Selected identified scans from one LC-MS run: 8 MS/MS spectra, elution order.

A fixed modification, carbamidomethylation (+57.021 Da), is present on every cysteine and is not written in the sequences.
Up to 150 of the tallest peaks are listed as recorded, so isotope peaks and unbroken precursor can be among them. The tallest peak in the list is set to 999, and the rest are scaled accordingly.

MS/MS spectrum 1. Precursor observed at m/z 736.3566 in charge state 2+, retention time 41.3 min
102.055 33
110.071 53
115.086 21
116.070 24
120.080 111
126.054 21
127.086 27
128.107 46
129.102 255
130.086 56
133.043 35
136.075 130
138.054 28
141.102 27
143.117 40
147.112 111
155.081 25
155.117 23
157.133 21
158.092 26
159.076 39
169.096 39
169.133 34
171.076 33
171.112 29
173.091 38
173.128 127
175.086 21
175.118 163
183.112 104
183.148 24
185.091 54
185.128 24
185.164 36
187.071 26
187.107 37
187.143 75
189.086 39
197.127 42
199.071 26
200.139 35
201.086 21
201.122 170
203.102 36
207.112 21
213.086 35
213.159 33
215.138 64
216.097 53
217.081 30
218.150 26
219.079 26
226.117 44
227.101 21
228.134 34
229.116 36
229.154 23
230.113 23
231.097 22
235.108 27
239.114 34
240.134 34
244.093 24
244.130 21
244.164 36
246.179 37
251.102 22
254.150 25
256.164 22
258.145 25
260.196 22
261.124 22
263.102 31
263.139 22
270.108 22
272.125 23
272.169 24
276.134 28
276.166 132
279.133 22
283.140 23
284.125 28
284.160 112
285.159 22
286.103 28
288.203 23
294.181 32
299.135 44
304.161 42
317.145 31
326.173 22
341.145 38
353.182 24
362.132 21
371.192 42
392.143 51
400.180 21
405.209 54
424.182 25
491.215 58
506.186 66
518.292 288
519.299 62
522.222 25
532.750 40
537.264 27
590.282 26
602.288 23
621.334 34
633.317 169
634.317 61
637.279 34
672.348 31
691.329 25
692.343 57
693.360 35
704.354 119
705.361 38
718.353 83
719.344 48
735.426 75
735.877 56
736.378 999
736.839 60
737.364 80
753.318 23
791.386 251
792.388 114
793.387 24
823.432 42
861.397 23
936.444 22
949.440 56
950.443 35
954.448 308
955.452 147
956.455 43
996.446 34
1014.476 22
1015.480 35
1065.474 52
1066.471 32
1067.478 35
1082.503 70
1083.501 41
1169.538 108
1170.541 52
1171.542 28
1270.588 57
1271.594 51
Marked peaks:
| m/z | ion |
|---|---|
| 175.118 | y1 |
| 276.166 | y2 |
| 405.209 | y3 |
| 518.292 | y4 |
| 633.317 | y5 |
| 704.354 | y6 |
| 791.386 | y7 |
| 954.448 | y8 |
| 1082.503 | y9 |
| 1169.538 | y10 |
| 1270.588 | y11 |
| 201.122 | b2 |
| 158.092 | y1-17 |
| 936.444 | y8-18 |
| 1065.474 | y9-17 |
| 532.750 | y9-18(2+) |
| 183.112 | b2-18 |
| 284.160 | b3-18 |
| 371.192 | b4-18 |
| 173.128 | a2 |
| 159.076 | int(SA) |
| 171.076 | int(TS-18) |
| 185.091 | int(TT-18) |
| 187.071 | int(AD) |
| 189.086 | int(TS) |
| 203.102 | int(TT) |
| 213.086 | int(ET-18) |
| 216.097 | int(SQ) |
| 229.116 | int(DL) |
| 231.097 | int(ET) |
| 251.102 | int(YS) |
| 299.135 | int(TSQ-18) |
| 317.145 | int(TSQ) |
| 102.055 | immonium E |
| 136.075 | immonium Y |
| 519.299 | y4 iso1 |
| 634.317 | y5 iso1 |
| 705.361 | y6 iso1 |
| 792.388 | y7 iso1 |
| 793.387 | y7 iso2 |
| 955.452 | y8 iso1 |
| 956.455 | y8 iso2 |
| 1066.471 | y9-17 iso1 |
| 1067.478 | y9-17 iso2 |
| 1083.501 | y9 iso1 |
| 1170.541 | y10 iso1 |
| 1171.542 | y10 iso2 |
| 1271.594 | y11 iso1 |
Candidate peptides:
1. VTTSQYSADLETR as its M+1 isotope (secure, 99%)
Chemical formula: C61H99N17O25 | Share of listed intensity explained: 44% | Cleavages seen: 11 of 12 | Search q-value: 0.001 | Order not fixed by the main ion series: V1-T2

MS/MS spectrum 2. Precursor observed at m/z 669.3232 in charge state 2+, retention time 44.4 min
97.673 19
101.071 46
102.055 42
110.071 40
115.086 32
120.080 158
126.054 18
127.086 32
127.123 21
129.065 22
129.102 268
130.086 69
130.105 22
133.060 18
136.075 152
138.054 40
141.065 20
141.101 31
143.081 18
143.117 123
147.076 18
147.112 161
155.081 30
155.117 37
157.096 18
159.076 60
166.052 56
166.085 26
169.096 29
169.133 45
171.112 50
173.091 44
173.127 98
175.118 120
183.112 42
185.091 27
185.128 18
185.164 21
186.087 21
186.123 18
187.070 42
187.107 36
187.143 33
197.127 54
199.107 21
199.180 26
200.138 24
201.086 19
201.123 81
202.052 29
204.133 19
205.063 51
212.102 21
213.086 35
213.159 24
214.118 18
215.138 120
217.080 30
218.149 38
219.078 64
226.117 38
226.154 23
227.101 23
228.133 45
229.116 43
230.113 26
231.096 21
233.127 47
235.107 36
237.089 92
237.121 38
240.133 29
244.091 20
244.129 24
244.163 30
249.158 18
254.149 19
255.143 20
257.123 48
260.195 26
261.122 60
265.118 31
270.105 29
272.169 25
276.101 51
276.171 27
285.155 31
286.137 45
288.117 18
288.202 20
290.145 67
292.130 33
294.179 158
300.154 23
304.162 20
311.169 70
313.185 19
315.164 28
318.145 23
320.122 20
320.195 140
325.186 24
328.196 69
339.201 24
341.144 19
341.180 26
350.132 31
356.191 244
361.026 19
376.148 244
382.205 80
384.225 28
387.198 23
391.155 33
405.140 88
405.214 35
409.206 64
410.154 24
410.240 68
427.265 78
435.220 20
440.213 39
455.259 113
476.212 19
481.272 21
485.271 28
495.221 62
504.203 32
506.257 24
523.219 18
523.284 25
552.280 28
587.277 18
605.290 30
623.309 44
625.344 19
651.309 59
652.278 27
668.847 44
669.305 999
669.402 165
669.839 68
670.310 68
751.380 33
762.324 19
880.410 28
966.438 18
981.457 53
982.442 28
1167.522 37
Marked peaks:
| m/z | ion |
|---|---|
| 175.118 | y1 |
| 290.145 | y2 |
| 552.280 | y4 |
| 623.309 | y5 |
| 880.410 | y7 |
| 981.457 | y8 |
| 1167.522 | y10 |
| 171.112 | b2 |
| 286.137 | b3 |
| 440.213 | b5-18 |
| 143.117 | a2 |
| 101.071 | immonium Q |
| 102.055 | immonium E |
| 136.075 | immonium Y |
Candidate peptides:
1. GLDATEQAYVDR (probable, 90%)
Chemical formula: C56H88N16O22 | Share of listed intensity explained: 11% | Cleavages seen: 8 of 11 | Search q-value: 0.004 | Order not fixed by the main ion series: G1-L2, E6-Q7, Y9-V10

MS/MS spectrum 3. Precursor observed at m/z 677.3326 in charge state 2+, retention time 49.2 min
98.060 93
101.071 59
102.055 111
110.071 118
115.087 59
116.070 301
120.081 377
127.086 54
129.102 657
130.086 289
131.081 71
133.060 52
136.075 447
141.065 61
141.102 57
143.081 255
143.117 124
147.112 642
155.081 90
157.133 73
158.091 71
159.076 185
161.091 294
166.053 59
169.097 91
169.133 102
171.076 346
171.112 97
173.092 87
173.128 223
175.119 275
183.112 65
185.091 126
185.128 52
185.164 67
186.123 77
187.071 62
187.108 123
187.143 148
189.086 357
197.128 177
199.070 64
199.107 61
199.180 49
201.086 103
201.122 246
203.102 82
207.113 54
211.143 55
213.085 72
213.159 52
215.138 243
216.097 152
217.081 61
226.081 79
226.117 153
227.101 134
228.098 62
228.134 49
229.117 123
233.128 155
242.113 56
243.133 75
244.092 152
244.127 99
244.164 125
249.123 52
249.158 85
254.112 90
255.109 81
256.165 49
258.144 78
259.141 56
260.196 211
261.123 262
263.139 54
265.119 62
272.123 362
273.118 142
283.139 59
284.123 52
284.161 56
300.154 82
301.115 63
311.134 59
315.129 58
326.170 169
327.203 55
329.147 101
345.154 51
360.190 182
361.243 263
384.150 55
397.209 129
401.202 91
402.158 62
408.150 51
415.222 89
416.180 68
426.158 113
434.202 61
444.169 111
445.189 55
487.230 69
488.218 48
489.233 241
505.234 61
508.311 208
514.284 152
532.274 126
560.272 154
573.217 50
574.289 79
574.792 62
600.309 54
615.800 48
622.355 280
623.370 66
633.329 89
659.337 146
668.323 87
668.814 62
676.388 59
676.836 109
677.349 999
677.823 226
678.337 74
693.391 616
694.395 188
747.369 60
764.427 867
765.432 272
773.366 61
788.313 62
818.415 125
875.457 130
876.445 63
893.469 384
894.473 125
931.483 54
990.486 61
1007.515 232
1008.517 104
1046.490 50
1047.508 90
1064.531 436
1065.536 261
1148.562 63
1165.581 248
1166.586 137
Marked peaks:
| m/z | ion |
|---|---|
| 147.112 | y1 |
| 260.196 | y2 |
| 361.243 | y3 |
| 508.311 | y4 |
| 622.355 | y5 |
| 693.391 | y6 |
| 764.427 | y7 |
| 893.469 | y8 |
| 1007.515 | y9 |
| 1064.531 | y10 |
| 1165.581 | y11 |
| 189.086 | b2 |
| 129.102 | y1-18 |
| 130.086 | y1-17 |
| 875.457 | y8-18 |
| 876.445 | y8-17 |
| 990.486 | y9-17 |
| 1047.508 | y10-17 |
| 1148.562 | y11-17 |
| 574.289 | y11-18(2+) |
| 171.076 | b2-18 |
| 272.123 | b3-18 |
| 329.147 | b4-18 |
| 444.169 | b5-17 |
| 573.217 | b6-17 |
| 161.091 | a2 |
| 668.323 | parent-18(2+) |
| 668.814 | parent-17(2+) |
| 115.087 | int(AA-28) |
| 131.081 | int(TG-28) |
| 141.065 | int(TG-18) |
| 143.081 | int(AA) |
| 159.076 | int(TG) |
| 173.092 | int(EA-28) |
| 185.091 | int(TT-18) |
| 187.143 | int(TI-28) |
| 197.128 | int(TI-18) |
| 201.086 | int(EA) |
| 203.102 | int(TT) |
| 215.138 | int(TI) |
| 216.097 | int(NE-28) |
| 226.081 | int(NE-18) |
| 244.092 | int(NE) |
| 249.123 | int(FT) |
| 255.109 | int(TGN-18) |
| 273.118 | int(TGN) |
| 301.115 | int(GNE) |
| 315.129 | int(NEA) |
| 402.158 | int(TGNE) |
| 434.202 | int(ANFT) |
| 102.055 | immonium E |
| 120.081 | immonium F |
| 574.792 | y11-18(2+) iso1 |
| 694.395 | y6 iso1 |
| 765.432 | y7 iso1 |
| 894.473 | y8 iso1 |
| 1008.517 | y9 iso1 |
| 1065.536 | y10 iso1 |
| 1166.586 | y11 iso1 |
Candidate peptides:
1. STTGNEAANFTIK (secure, 99%)
Chemical formula: C57H92N16O22 | Share of listed intensity explained: 54% | Cleavages seen: 11 of 12 | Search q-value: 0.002 | Order not fixed by the main ion series: S1-T2

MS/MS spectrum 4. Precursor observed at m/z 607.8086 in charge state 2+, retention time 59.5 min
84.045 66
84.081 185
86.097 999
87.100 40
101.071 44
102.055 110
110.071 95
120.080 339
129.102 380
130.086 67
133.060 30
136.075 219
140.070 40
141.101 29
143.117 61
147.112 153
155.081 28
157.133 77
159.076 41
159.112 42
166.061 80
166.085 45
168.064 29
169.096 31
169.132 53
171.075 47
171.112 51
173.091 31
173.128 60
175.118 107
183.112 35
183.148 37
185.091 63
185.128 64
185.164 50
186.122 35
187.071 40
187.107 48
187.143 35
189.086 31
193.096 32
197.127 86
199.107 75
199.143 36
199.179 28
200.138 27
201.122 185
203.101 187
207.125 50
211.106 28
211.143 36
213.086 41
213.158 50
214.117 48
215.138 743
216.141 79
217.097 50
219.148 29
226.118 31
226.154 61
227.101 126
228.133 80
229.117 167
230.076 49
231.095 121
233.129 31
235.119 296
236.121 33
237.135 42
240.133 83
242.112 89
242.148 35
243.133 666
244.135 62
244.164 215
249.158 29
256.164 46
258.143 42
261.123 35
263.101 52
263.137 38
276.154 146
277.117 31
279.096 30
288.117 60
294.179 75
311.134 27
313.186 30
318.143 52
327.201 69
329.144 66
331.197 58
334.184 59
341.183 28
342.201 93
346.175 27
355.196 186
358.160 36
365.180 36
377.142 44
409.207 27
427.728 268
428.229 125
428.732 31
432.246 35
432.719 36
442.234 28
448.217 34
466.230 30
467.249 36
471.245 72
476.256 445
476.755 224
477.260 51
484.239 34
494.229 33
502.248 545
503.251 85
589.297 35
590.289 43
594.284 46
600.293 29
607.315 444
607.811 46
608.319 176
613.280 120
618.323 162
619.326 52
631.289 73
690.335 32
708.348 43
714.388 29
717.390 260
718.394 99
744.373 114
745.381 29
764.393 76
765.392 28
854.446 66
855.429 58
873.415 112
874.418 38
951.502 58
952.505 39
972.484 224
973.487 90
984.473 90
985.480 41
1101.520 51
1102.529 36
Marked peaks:
| m/z | ion |
|---|---|
| 147.112 | y1 |
| 244.164 | y2 |
| 331.197 | y3 |
| 432.246 | y4 |
| 618.323 | y5 |
| 717.390 | y6 |
| 854.446 | y7 |
| 427.728 | y7(2+) |
| 951.502 | y8 |
| 476.256 | y8(2+) |
| 263.101 | b2 |
| 129.102 | y1-18 |
| 130.086 | y1-17 |
| 226.154 | y2-18 |
| 313.186 | y3-18 |
| 467.249 | y8-18(2+) |
| 84.081 | immonium K-17 |
| 110.071 | immonium H |
| 120.080 | immonium F |
| 428.229 | y7(2+) iso1 |
| 428.732 | y7(2+) iso2 |
| 476.755 | y8(2+) iso1 |
| 477.260 | y8(2+) iso2 |
| 619.326 | y5 iso1 |
| 718.394 | y6 iso1 |
| 952.505 | y8 iso1 |
Candidate peptides:
1. FDPHVWTSPK as its M+1 isotope (secure, 99%)
Chemical formula: C58H80N14O15 | Share of listed intensity explained: 25% | Cleavages seen: 8 of 9 | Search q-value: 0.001 | Order not fixed by the main ion series: F1-D2

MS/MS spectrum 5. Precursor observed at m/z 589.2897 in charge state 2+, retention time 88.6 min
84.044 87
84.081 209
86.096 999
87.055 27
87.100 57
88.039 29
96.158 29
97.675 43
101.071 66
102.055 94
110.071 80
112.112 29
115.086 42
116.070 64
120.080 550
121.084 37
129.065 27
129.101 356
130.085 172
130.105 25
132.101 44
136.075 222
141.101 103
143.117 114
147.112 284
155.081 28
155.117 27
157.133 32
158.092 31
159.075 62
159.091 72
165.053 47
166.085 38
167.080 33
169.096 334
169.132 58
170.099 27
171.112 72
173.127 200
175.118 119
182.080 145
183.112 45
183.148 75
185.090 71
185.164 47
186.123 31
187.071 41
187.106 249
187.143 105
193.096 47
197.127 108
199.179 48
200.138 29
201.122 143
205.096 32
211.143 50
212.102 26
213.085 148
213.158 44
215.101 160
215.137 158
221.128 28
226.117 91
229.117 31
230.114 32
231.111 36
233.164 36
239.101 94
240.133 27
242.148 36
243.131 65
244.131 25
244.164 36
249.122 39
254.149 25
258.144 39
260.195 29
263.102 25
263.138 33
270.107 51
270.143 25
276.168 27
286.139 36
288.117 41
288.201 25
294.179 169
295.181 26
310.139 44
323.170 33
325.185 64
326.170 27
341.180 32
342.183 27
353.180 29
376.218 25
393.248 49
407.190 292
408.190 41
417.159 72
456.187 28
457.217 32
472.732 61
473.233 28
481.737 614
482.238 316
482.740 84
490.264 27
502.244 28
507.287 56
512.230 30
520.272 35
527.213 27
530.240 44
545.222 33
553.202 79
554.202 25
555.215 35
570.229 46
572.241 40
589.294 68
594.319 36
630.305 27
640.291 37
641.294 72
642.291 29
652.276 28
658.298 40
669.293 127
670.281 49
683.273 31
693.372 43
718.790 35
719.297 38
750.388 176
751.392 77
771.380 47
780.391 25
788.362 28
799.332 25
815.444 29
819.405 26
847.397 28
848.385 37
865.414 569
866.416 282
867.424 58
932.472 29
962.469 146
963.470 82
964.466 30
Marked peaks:
| m/z | ion |
|---|---|
| 182.080 | y1 |
| 239.101 | y2 |
| 310.139 | y3 |
| 407.190 | y4 |
| 520.272 | y5 |
| 159.075 | b2 |
| 288.117 | b3 |
| 417.159 | b4 |
| 530.240 | b5 |
| 658.298 | b6 |
| 771.380 | b7 |
| 270.107 | b3-18 |
| 512.230 | b5-18 |
| 640.291 | b6-18 |
| 502.244 | a5 |
| 630.305 | a6 |
| 226.117 | int(PAG) |
| 84.044 | immonium E-18 |
| 86.096 | immonium L/I |
| 101.071 | immonium Q |
| 102.055 | immonium E |
| 136.075 | immonium Y |
| 87.100 | immonium L/I iso1 |
| 408.190 | y4 iso1 |
Candidate peptides:
1. TGEEIQIPAGY (secure, 99%)
Chemical formula: C52H80N12O19 | Share of listed intensity explained: 22% | Cleavages seen: 9 of 10 | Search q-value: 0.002 | Order not fixed by the main ion series: T1-G2

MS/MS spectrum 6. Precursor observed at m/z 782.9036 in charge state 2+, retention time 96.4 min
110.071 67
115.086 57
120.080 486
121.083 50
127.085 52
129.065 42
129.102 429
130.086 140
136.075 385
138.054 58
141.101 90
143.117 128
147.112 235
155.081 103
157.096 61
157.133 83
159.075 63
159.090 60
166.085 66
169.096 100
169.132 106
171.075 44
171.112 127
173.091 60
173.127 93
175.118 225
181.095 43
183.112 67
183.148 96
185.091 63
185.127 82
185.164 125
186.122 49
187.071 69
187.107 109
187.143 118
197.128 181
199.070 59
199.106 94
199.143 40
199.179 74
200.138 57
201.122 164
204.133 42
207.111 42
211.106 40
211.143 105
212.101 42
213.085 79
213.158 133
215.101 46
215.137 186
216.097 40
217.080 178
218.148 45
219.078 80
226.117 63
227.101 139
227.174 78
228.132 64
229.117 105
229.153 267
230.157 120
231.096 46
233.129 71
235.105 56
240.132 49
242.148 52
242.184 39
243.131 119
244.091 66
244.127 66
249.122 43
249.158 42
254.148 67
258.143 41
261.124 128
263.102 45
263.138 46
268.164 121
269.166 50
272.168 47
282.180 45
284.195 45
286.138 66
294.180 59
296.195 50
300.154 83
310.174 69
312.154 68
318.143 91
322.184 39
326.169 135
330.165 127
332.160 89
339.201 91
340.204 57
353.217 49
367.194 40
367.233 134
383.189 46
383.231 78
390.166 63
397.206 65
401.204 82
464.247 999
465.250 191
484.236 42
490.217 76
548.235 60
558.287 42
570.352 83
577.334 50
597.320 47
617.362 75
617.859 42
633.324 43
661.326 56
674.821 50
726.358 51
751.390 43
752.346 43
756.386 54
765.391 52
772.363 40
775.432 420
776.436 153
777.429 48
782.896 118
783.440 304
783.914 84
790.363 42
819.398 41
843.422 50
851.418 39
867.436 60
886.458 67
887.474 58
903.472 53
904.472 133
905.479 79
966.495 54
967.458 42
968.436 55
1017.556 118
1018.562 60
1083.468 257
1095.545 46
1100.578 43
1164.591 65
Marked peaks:
| m/z | ion |
|---|---|
| 147.112 | y1 |
| 310.174 | y2 |
| 367.194 | y3 |
| 464.247 | y4 |
| 577.334 | y5 |
| 775.432 | y7 |
| 904.472 | y8 |
| 1017.556 | y9 |
| 1164.591 | y10 |
| 217.080 | b2 |
| 330.165 | b3 |
| 401.204 | b4 |
| 548.235 | b5 |
| 661.326 | b6 |
| 790.363 | b7 |
| 129.102 | y1-18 |
| 130.086 | y1-17 |
| 886.458 | y8-18 |
| 199.070 | b2-18 |
| 312.154 | b3-18 |
| 383.189 | b4-18 |
| 484.236 | b5-64 |
| 597.320 | b6-64 |
| 726.358 | b7-64 |
| 633.324 | a6 |
| 782.896 | parent(2+) |
| 268.164 | int(IPG) |
| 300.154 | int(N[Deamidated]LA) |
| 318.143 | int(PGY) |
| 332.160 | int(LAM[Oxidation]) |
| 390.166 | int(M[Oxidation]LQ[Deamidated]) |
| 136.075 | immonium Y |
| 269.166 | int(IPG) iso1 |
| 465.250 | y4 iso1 |
| 776.436 | y7 iso1 |
| 905.479 | y8 iso1 |
| 1018.562 | y9 iso1 |
Candidate peptides:
1. TN[Deamidated]LAM[Oxidation]LQ[Deamidated]PTIPGYK (secure, 98%)
Chemical formula: C70H113N15O23S | Share of listed intensity explained: 36% | Cleavages seen: 11 of 13 | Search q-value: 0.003 | Order not fixed by the main ion series: T1-N2, P8-T9

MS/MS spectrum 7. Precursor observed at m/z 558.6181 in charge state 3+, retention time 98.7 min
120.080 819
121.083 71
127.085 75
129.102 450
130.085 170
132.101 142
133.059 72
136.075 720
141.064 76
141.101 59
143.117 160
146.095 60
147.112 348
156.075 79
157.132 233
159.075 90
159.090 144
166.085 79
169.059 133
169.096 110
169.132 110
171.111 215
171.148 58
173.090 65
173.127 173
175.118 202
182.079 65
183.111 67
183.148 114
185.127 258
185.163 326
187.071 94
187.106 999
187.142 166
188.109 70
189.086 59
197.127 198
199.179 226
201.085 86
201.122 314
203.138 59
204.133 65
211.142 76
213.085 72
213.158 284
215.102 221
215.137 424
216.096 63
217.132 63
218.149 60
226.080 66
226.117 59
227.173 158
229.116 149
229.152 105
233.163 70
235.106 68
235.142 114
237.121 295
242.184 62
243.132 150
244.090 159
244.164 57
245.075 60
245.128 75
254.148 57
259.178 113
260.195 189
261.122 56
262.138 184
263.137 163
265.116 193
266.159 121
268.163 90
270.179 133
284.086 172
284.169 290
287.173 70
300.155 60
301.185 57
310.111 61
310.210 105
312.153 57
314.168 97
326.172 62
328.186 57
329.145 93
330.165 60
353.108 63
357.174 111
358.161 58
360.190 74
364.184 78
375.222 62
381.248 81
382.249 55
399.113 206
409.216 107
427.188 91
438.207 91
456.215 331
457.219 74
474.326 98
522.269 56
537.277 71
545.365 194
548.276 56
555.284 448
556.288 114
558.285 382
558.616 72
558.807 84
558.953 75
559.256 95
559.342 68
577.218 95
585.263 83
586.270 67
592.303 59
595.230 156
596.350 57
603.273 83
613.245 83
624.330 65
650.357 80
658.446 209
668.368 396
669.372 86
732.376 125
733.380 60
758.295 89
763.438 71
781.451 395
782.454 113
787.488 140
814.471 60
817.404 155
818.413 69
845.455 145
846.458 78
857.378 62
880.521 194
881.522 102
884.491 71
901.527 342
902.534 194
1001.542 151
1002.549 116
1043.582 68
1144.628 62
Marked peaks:
| m/z | ion |
|---|---|
| 147.112 | y1 |
| 284.169 | y2 |
| 456.215 | y4 |
| 555.284 | y5 |
| 668.368 | y6 |
| 781.451 | y7 |
| 880.521 | y8 |
| 1043.582 | y9 |
| 1144.628 | y10 |
| 187.071 | b2 |
| 129.102 | y1-18 |
| 130.085 | y1-17 |
| 266.159 | y2-18 |
| 438.207 | y4-18 |
| 537.277 | y5-18 |
| 650.357 | y6-18 |
| 326.172 | y6-17(2+) |
| 763.438 | y7-18 |
| 169.059 | b2-18 |
| 284.086 | b3-18 |
| 399.113 | b4-18 |
| 613.245 | b6-18 |
| 159.075 | a2 |
| 558.616 | parent(3+) |
| 270.179 | int(LVG) |
| 310.111 | int(GDH) |
| 312.153 | int(DLT-18) |
| 330.165 | int(DLT) |
| 364.184 | int(TYV) |
| 136.075 | immonium Y |
| 457.219 | y4 iso1 |
| 556.288 | y5 iso1 |
| 558.953 | parent(3+) iso1 |
| 669.372 | y6 iso1 |
| 782.454 | y7 iso1 |
| 881.522 | y8 iso1 |
Candidate peptides:
1. EGN[Deamidated]DLTYVLLVGDHK (probable, 90%)
Chemical formula: C74H116N18O26 | Share of listed intensity explained: 29% | Cleavages seen: 10 of 14 | Order not fixed by the main ion series: E1-G2, N3-L5, G12-D13

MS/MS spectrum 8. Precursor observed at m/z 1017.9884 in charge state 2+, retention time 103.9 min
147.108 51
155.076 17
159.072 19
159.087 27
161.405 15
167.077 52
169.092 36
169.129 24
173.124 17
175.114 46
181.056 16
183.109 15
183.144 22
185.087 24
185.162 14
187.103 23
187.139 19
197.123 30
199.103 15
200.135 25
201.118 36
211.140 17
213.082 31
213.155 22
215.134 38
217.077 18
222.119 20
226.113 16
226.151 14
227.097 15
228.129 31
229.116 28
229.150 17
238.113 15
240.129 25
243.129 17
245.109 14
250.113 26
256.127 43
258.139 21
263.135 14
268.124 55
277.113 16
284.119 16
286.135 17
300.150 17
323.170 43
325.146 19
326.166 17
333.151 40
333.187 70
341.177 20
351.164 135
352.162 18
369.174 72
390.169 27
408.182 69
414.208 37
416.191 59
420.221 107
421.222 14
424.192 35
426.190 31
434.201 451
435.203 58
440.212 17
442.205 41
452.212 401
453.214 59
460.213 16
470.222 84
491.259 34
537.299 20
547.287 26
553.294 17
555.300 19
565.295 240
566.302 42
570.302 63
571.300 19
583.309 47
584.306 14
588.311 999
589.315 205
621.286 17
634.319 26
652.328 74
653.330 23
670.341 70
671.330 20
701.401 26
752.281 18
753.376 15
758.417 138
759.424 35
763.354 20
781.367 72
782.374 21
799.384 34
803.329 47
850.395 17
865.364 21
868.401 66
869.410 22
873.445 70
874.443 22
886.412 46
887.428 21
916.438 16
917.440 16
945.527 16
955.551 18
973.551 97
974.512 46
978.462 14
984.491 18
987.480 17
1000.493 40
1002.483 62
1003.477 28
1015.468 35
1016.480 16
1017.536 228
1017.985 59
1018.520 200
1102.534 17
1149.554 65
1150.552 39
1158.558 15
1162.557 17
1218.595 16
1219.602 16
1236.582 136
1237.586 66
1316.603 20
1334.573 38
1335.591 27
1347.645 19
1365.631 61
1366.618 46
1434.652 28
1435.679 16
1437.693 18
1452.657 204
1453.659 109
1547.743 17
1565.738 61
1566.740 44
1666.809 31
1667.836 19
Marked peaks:
| m/z | ion |
|---|---|
| 333.187 | y2 |
| 420.221 | y3 |
| 491.259 | y4 |
| 588.311 | y5 |
| 701.401 | y6 |
| 758.417 | y7 |
| 671.330 | b7 |
| 1334.573 | b13 |
| 570.302 | y5-18 |
| 984.491 | y9-17 |
| 1218.595 | y11-17 |
| 1347.645 | y12-17 |
| 1434.652 | y13-17 |
| 1547.743 | y14-17 |
| 352.162 | b4-18 |
| 1017.985 | parent(2+) |
| 256.127 | int(PGT) |
| 442.205 | int(PASW) |
| 421.222 | y3 iso1 |
| 571.300 | y5-18 iso1 |
| 589.315 | y5 iso1 |
| 759.424 | y7 iso1 |
| 1219.602 | y11-17 iso1 |
Candidate peptides:
1. NPGTTLSESFENGIPASWK (probable, 85%)
2. another sequence or form (outside chance, 15%)
Chemical formula: C90H135N23O31 | Share of listed intensity explained: 26% | Cleavages seen: 7 of 18 | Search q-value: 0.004 | Order not fixed by the main ion series: N1-S7, E8-N12, W18-K19

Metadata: The proteins had been digested by trypsin. MS2 spectra: HCD, acquired on Q Exactive Plus.